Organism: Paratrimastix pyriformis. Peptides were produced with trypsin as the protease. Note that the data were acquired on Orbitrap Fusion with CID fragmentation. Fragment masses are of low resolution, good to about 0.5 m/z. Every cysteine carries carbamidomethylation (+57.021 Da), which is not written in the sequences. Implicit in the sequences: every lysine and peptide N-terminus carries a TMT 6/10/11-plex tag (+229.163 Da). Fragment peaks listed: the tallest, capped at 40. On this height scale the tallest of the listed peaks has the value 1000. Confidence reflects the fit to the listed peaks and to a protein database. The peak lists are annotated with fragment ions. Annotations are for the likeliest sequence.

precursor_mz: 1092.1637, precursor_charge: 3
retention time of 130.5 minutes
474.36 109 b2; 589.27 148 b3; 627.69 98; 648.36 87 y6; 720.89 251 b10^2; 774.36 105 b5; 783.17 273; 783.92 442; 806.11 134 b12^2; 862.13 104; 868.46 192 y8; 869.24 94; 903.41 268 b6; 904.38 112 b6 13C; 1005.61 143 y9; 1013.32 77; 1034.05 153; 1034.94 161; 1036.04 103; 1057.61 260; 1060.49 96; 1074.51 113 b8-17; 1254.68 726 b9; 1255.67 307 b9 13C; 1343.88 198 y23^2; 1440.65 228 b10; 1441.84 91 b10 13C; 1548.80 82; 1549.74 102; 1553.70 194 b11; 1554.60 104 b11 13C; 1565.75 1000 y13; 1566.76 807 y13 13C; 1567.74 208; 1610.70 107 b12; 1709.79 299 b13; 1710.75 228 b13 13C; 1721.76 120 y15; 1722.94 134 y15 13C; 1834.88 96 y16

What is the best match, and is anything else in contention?
EDDNAEMGYWIGVPYWNHGYTTEAAR - very high, 99%

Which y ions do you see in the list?
y6, y8, y9, y13, y15, y16 and y23.

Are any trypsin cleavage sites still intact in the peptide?
No missed cleavages.